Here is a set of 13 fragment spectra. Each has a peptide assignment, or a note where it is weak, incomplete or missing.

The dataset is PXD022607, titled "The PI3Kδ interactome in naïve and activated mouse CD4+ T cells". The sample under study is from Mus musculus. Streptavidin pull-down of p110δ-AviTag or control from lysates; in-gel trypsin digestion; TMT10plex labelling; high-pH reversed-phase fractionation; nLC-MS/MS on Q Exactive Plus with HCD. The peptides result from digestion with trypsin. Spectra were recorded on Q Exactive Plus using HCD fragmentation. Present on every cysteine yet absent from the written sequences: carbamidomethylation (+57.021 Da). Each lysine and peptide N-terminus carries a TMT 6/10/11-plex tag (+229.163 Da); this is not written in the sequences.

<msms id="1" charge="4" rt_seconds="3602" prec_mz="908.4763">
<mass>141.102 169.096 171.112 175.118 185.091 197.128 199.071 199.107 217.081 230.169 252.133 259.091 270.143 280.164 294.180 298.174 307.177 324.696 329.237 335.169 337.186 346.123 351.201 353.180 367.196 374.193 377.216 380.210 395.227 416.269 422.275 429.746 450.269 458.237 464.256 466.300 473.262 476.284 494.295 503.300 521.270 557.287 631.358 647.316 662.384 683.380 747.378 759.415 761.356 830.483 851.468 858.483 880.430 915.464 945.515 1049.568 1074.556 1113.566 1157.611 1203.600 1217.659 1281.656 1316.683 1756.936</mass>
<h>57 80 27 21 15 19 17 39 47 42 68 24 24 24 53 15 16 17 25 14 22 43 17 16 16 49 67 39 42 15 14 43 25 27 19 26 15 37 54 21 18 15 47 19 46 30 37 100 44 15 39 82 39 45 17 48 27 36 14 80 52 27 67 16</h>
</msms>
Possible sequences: {"VSSQQVSEELPPVTVPAPATTPAPTPAPASM(+15.99)AVR selected as M+2": "90%"}
Monoisotopic mass: 3627.9021 Da
Matched intensity: 60%
Bond coverage: 15 of 33
Measured neutral mass: 3629.876 Da (M+2 peak)
Ions assigned:
b(5): 759.415
b(6): 858.483
b(9): 1203.600
internal PAT-H2O: 252.133
b(10): 1316.683
internal PPVTV: 494.295
internal PPV: 294.180
y(13)-CH4SO: 1217.659
y(7)²⁺: 374.193
y(11)-CH4SO: 1049.568
b(4): 631.358
y(9): 915.464
internal SEE: 346.123
internal PPVT: 395.227
tag ion: 230.169
y(9)-CH4SO: 851.468
y(7): 747.378
y(11): 1113.566
y(7)-CH4SO: 683.380
y(9)²⁺: 458.237
y(13): 1281.656
b(8): 1074.556
b(1): 329.237
internal PAT: 270.143
internal PVT-H2O: 280.164
internal PAPA: 337.186
y(1): 175.118
b(3): 503.300
b(7): 945.515
internal TPAP: 367.196
internal PVT: 298.174
a(6): 830.483
y(11)²⁺: 557.287
b(2): 416.269

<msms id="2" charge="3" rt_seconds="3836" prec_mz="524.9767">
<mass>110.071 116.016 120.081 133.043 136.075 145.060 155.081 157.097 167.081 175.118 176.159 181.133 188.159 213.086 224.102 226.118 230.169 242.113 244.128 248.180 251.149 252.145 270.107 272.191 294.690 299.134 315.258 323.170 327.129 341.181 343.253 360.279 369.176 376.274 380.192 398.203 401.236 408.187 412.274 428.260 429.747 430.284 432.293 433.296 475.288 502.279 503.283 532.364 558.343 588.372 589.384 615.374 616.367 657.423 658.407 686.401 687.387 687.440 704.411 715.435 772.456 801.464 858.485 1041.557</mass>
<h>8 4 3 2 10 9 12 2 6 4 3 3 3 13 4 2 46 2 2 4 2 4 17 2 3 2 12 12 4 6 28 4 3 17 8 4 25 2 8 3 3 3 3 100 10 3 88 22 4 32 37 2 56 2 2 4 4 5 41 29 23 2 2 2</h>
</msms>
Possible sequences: {"ICIVGPN(+0.98)GVGK": "99%"}
Monoisotopic mass: 1571.9111 Da
Matched intensity: 81%
Bond coverage: 10 of 10
Measured neutral mass: 1571.908 Da
Ions assigned:
y(2): 433.296
b(2): 503.283
b(3): 616.367
tag ion: 230.169
y(5): 704.411
y(4): 589.384
a(3): 588.372
b(4): 715.435
b(1): 343.253
y(6)²⁺: 401.236
b(5): 772.456
y(3): 532.364
y(1): 376.274
internal GPN(+0.98): 270.107
internal PN(+0.98): 213.086
a(1): 315.258
internal GP: 155.081
a(2): 475.288
a(4): 687.440
y(5)-NH3: 687.387
internal GPN(+0.98)G: 327.129
y(7)²⁺: 429.747
internal VGPN(+0.98): 369.176
y(7): 858.485
y(6): 801.464
C(cam) immonium: 133.043
b(8): 1041.557
internal VG: 157.097

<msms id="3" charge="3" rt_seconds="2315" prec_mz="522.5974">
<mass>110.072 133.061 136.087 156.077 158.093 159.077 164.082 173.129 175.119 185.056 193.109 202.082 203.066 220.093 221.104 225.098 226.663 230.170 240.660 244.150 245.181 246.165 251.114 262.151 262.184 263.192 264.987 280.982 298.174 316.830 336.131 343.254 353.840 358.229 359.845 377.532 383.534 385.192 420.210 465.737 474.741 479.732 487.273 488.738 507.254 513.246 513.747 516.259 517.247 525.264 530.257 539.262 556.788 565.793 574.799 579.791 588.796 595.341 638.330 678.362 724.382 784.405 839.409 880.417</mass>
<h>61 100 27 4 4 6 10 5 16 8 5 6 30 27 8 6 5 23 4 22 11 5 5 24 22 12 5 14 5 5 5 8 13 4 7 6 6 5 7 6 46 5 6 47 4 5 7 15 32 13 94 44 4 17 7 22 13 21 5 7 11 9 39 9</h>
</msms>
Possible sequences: {"LHDEDHTVVASN": "99%"}
Monoisotopic mass: 1564.7684 Da
Matched intensity: 56%
Bond coverage: 11 of 11
Measured neutral mass: 1564.770 Da
Specificity: one end was not made by the enzyme
Ions assigned:
y(1): 133.061
b(7)-H2O²⁺: 530.257
H immonium: 110.072
b(6)²⁺: 488.738
b(7)²⁺: 539.262
b(5): 839.409
y(2)-NH3: 203.066
y(2): 220.093
tag ion: 230.170
b(8)-H2O²⁺: 579.791
b(3): 595.341
b(8)²⁺: 588.796
b(4): 724.382
b(1): 343.254
b(5)²⁺: 420.210
internal AS: 159.077
y(2)-H2O: 202.082
b(9)²⁺: 638.330
b(3)²⁺: 298.174
b(6)-H2O²⁺: 479.732
b(2)²⁺: 240.660

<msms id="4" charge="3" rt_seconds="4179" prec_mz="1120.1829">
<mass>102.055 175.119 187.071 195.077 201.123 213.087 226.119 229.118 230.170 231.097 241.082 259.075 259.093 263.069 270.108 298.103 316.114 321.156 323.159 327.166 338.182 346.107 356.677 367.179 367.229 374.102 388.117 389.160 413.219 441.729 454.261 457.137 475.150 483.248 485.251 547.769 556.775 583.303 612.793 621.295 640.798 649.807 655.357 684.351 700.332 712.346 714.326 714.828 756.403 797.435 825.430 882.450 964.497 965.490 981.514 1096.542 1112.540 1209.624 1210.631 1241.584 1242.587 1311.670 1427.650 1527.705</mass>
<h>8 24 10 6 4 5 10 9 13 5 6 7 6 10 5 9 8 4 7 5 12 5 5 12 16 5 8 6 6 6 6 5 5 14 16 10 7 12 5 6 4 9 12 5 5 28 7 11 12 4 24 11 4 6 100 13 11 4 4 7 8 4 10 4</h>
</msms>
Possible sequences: {"HSEELGTEEGEVEEM(+15.99)DTLDPQTGLFYR selected as M+2": "99%"}
Monoisotopic mass: 3355.5241 Da
Matched intensity: 86%
Bond coverage: 18 of 26
Measured neutral mass: 3357.527 Da (M+2 peak)
Ions assigned:
y(8): 981.514
b(4): 712.346
y(1): 175.119
b(5): 825.430
b(1): 367.229
y(3): 485.251
b(7)-H2O²⁺: 483.248
tag ion: 230.170
y(9): 1096.542
y(2): 338.182
y(5): 655.357
b(3): 583.303
y(6): 756.403
b(8): 1112.540
b(11)²⁺ iso1: 714.828
b(6): 882.450
b(11): 1427.650
internal EG: 187.071
b(8)-H2O²⁺: 547.769
internal PQ: 226.119
internal M(+15.99)D: 263.069
internal EV: 229.118
b(10)²⁺: 649.807
internal EEG-H2O: 298.103
b(9) iso1: 1242.587
E immonium: 102.055
internal EEG: 316.114
b(11)²⁺: 714.326
b(9): 1241.584
b(8)²⁺: 556.775
b(7)-H2O: 965.490
b(6)²⁺: 441.729
b(2): 454.261
internal EE: 259.093
b(5)²⁺: 413.219
b(9)²⁺: 621.295
internal EE-H2O: 241.082
internal TE: 231.097
b(4)²⁺: 356.677
a(4): 684.351
internal DP: 213.087
internal PQT: 327.166
b(10)-H2O²⁺: 640.798
y(10) iso1: 1210.631
a(5): 797.435
y(2)-NH3: 321.156
internal EV-CO: 201.123
y(8)-NH3: 964.497
y(10): 1209.624

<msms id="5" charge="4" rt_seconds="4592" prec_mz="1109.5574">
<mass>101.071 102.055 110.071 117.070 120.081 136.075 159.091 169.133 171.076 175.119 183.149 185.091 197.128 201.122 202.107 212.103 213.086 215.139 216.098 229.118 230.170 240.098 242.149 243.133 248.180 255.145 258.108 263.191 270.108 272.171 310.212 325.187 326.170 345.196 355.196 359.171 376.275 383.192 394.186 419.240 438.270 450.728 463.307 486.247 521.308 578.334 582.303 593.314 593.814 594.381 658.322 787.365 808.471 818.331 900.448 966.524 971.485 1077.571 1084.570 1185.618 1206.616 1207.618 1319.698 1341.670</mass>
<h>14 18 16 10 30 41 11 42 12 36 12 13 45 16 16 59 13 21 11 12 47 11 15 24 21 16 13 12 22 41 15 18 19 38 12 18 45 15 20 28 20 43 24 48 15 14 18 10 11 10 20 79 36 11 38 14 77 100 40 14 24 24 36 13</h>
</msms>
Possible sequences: {"DPSEELALTSSPNFSQEDLGEPVLQTVLEPGDLLYFPR selected as M+3": "45%", "DPSEELALTSSPN(+0.98)FSQEDLGEPVLQTVLEPGDLLYFPR selected as M+2": "30%", "DPSEELALTSSPNFSQEDLGEPVLQ(+0.98)TVLEPGDLLYFPR selected as M+2": "10%", "DPSEELALTSSPNFSQ(+0.98)EDLGEPVLQTVLEPGDLLYFPR selected as M+2": "5%"}
Measured neutral mass: 4434.200 Da (M+3 peak)
Ions assigned for the leading candidate:
y(9): 1077.571
b(5): 787.365
b(7): 971.485
internal PN: 212.103
tag ion: 230.170
internal PV: 197.128
internal PV-CO: 169.133
Y immonium: 136.075
y(2): 272.171
b(8): 1084.570
b(1): 345.196
b(6): 900.448
y(6): 808.471
y(11): 1319.698
y(1): 175.119
F immonium: 120.081
y(3): 419.240
y(10) iso1: 1207.618
internal EL: 243.133
y(10): 1206.616
internal PGD: 270.108
internal LT: 215.139
internal PVLQ: 438.270
b(4): 658.322
internal EPV: 326.170
E immonium: 102.055
internal PNF: 359.171
y(4): 582.303
y(2)-NH3: 255.145
internal TV: 201.122
internal GEPV: 383.192
internal PVL: 310.212
internal LQ: 242.149
Q immonium: 101.071
b(9): 1185.618
internal QE: 258.108
internal PS: 185.091
b(11)-H2O: 1341.670
internal DL: 229.118
internal SQ: 216.098
internal QE-H2O: 240.098

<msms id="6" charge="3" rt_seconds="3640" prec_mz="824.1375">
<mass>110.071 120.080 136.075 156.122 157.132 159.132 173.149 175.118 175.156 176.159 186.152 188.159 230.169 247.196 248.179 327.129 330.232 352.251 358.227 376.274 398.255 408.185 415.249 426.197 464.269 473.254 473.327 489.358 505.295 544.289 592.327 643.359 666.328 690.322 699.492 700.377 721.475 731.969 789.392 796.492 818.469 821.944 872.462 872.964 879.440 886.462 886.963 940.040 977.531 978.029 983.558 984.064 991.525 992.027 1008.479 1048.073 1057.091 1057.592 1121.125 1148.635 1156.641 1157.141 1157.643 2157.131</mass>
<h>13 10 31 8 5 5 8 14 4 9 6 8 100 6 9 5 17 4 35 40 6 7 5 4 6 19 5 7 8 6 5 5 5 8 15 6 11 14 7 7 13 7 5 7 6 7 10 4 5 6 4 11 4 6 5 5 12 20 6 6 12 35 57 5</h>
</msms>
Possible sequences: unassigned
Measured neutral mass: 2469.391 Da

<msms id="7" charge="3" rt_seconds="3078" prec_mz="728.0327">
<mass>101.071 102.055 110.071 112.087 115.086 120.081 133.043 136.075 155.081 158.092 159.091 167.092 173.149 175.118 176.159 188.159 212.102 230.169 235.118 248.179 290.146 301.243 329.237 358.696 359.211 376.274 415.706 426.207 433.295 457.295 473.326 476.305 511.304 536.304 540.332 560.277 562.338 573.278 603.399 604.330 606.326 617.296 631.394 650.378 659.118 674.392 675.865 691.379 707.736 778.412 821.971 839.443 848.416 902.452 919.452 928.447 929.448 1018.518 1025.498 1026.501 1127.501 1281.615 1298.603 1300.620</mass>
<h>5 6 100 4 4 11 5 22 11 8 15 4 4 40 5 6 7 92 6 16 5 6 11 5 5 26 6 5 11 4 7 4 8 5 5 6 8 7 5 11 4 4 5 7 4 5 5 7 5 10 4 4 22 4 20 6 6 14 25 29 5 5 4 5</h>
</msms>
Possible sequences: {"NLM(+15.99)PGSGWSAGVSEEGK selected as M+2": "80%"}
Measured neutral mass: 2181.076 Da (M+2 peak)
Ions assigned:
tag ion: 230.169
y(1): 376.274
W immonium: 159.091
b(3): 604.330
y(2): 433.295
y(5): 778.412
y(3): 562.338
y(4): 691.379
E immonium: 102.055
b(3)-CH4SO: 540.332
b(2): 457.295
b(7): 902.452

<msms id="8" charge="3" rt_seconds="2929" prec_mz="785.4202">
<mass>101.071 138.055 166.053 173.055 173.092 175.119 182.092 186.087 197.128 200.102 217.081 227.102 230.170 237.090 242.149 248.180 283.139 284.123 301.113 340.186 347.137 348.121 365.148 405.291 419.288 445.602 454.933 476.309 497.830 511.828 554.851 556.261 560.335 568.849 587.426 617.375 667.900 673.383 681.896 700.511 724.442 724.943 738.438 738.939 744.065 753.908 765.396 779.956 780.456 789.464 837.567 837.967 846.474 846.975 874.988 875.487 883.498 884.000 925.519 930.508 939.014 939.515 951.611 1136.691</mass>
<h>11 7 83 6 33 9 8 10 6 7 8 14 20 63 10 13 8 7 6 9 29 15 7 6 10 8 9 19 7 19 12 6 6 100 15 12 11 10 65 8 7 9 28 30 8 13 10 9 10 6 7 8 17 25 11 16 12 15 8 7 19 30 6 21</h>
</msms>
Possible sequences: {"KIHNANPELTDGQIQAM(+15.99)": "99%"}
Monoisotopic mass: 2353.2466 Da
Matched intensity: 82%
Bond coverage: 15 of 16
Measured neutral mass: 2353.239 Da
Specificity: one end was not made by the enzyme
Ions assigned:
b(6)²⁺: 568.849
y(1): 166.053
b(8)²⁺: 681.896
y(2): 237.090
y(2)-CH4SO: 173.092
b(13)²⁺ iso1: 939.515
b(9)²⁺ iso1: 738.939
y(3)-H2O: 347.137
b(9)²⁺: 738.438
b(11)²⁺ iso1: 846.975
b(6): 1136.691
tag ion: 230.170
b(5)²⁺: 511.828
b(13)²⁺: 939.014
b(4)²⁺: 476.309
b(11)²⁺: 846.474
b(12)²⁺ iso1: 875.487
y(3)-NH3: 348.121
b(1): 587.426
internal PE: 227.102
b(7)²⁺: 617.375
Q immonium: 101.071
b(12)²⁺: 874.988
b(8)-NH3²⁺: 673.383
internal QI: 242.149
b(3)²⁺: 419.288
internal NA: 186.087
b(10)-NH3²⁺: 780.456
internal PEL: 340.186
b(10)-H2O²⁺: 779.956
b(2): 700.511
internal ANP: 283.139
b(11)-NH3²⁺: 837.967
internal TD: 217.081
internal QA: 200.102
b(3): 837.567
b(13)-NH3²⁺: 930.508
y(3): 365.148
internal DG: 173.055
b(6)-NH3²⁺: 560.335
internal PELTD: 556.261
internal DGQ: 301.113
b(4): 951.611

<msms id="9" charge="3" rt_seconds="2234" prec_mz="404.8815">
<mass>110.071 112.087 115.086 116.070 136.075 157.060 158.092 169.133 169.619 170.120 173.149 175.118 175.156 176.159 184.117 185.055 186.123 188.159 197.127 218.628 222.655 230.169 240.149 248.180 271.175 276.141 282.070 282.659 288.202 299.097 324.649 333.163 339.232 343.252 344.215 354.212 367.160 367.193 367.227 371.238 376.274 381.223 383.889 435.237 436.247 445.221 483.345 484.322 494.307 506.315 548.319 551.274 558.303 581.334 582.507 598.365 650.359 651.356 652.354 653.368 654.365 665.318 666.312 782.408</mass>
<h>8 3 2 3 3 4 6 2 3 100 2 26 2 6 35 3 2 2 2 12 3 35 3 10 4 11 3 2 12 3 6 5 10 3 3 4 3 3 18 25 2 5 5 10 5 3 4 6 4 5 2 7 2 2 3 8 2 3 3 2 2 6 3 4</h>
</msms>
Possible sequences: {"HS(-18.01)DNIM(+15.99)IR": "85%"}
Monoisotopic mass: 1211.6284 Da
Matched intensity: 54%
Bond coverage: 7 of 7
Measured neutral mass: 1211.623 Da
Ions assigned:
tag ion: 230.169
b(1)²⁺: 184.117
y(1): 175.118
y(3)-CH4SO: 371.238
b(1): 367.227
y(2): 288.202
b(2)²⁺: 218.628
b(3)²⁺: 276.141
y(3): 435.237
a(1): 339.232
y(5)-CH4SO: 598.365
H immonium: 110.071
b(3): 551.274
b(4)-NH3²⁺: 324.649
y(1)-NH3: 158.092
y(4)-CH4SO: 484.322
b(4): 665.318
b(2): 436.247
b(4)²⁺: 333.163
y(2)-NH3: 271.175
y(7)-CH4SO: 782.408
internal S(-18.01)DN: 299.097
R-NH3 immonium: 112.087
y(4): 548.319

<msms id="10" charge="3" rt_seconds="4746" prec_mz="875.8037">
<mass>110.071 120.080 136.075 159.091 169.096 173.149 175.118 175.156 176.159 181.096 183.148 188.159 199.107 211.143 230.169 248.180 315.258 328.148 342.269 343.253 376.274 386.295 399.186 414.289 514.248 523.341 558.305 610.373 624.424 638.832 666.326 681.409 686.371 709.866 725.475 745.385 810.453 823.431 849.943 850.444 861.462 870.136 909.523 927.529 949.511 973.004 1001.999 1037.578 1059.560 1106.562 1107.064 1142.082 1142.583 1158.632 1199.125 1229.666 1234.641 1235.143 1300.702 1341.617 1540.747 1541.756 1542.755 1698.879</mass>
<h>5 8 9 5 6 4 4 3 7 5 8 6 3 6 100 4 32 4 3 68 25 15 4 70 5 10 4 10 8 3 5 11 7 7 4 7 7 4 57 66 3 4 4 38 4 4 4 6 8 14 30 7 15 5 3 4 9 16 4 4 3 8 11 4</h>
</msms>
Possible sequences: no confident match
Measured neutral mass: 2624.389 Da

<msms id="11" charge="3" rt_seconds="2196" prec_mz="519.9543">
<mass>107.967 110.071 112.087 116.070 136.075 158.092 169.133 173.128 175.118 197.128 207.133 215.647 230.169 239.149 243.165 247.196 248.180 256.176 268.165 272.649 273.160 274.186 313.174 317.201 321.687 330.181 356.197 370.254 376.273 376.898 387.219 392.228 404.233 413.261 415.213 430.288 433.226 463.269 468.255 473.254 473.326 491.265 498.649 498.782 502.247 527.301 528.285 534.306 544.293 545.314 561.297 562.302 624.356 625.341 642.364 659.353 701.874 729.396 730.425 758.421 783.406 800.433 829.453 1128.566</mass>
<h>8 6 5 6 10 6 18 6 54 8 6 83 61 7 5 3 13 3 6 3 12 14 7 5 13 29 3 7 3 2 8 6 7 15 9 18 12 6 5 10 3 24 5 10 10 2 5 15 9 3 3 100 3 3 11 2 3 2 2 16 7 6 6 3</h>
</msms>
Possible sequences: {"SSSAPVASPN(+0.98)VRR": "99%"}
Monoisotopic mass: 1556.8474 Da
Matched intensity: 76%
Bond coverage: 11 of 12
Measured neutral mass: 1556.841 Da
Ions assigned:
b(4): 562.302
y(3)²⁺: 215.647
tag ion: 230.169
y(1): 175.118
b(3): 491.265
internal PV-CO: 169.133
y(3): 430.288
b(6): 758.421
y(3)-NH3: 413.261
y(10)²⁺: 534.306
y(5)²⁺: 321.687
y(4)²⁺: 273.160
y(5): 642.364
b(3)-H2O: 473.254
y(9)²⁺: 498.782
b(4)-H2O: 544.293
internal PV: 197.128
y(5)-NH3²⁺: 313.174
y(7)-NH3: 783.406
b(2): 404.233
b(7): 829.453
y(3)-NH3²⁺: 207.133
y(1)-NH3: 158.092
a(3): 463.269
y(7): 800.433
internal APV: 268.165
b(1): 317.201
R-NH3 immonium: 112.087
internal PN(+0.98)VR: 468.255
y(4)-NH3: 528.285
y(4): 545.314
b(10): 1128.566
y(6)-H2O²⁺: 356.197
y(5)-NH3: 625.341
internal VR: 256.176
b(5): 659.353
a(6): 730.425
y(4)-H2O: 527.301
y(6): 729.396

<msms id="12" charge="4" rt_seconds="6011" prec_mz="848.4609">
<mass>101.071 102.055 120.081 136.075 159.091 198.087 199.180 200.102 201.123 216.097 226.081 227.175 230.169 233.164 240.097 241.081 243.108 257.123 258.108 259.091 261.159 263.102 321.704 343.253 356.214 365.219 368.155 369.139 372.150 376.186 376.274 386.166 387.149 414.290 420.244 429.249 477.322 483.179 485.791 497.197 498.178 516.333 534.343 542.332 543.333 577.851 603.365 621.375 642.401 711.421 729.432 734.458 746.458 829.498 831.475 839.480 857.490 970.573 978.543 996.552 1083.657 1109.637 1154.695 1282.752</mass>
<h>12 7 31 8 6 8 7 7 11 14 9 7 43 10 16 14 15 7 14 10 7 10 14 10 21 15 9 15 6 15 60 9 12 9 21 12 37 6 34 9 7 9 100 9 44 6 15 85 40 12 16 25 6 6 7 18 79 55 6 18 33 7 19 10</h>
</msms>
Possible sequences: {"LAEVSQLLAQNQEQQEEILFDLSGTK selected as M+1": "95%"}
Monoisotopic mass: 3388.8132 Da
Matched intensity: 87%
Bond coverage: 17 of 25
Measured neutral mass: 3389.814 Da (M+1 peak)
Ions assigned:
y(3): 534.343
y(4): 621.375
b(6): 857.490
y(1): 376.274
b(7): 970.573
b(3): 543.333
tag ion: 230.169
b(4): 642.401
y(2): 477.322
b(8): 1083.657
F immonium: 120.081
y(5): 734.458
internal EIL: 356.214
b(9): 1154.695
y(7): 996.552
b(6)-H2O: 839.480
internal QE-H2O: 240.097
b(5): 729.432
internal LFD: 376.186
internal QN: 243.108
y(4)-H2O: 603.365
internal QEE-H2O: 369.139
internal QE: 258.108
internal SQ: 216.097
internal EE-H2O: 241.081
internal QEE: 387.149
b(5)-H2O: 711.421
Q immonium: 101.071
internal LS: 201.123
internal EE: 259.091
internal FD: 263.102
b(1): 343.253
b(10): 1282.752
internal LF-CO: 233.164
internal QEQ: 386.166
internal QEQ-H2O: 368.155
b(2): 414.290
y(3)-H2O: 516.333
internal SQ-H2O: 198.087
y(8): 1109.637
E immonium: 102.055
y(6)-H2O: 831.475
internal AQ: 200.102
internal QQ: 257.123
internal LL: 227.175
internal LF: 261.159
internal LL-CO: 199.180
a(6): 829.498
y(7)-H2O: 978.543
internal NQE: 372.150

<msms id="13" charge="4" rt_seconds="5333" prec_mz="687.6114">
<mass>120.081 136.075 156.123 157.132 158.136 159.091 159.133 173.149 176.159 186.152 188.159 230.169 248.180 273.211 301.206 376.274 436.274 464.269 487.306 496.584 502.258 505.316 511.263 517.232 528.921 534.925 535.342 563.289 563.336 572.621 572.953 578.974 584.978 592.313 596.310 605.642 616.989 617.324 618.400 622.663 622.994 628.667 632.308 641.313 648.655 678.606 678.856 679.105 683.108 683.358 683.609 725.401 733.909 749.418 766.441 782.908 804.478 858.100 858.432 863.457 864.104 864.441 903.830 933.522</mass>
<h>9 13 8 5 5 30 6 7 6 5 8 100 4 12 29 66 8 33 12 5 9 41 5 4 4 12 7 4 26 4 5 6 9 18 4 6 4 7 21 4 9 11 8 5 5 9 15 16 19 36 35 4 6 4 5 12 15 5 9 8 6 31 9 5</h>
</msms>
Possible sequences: unassigned
Measured neutral mass: 2746.416 Da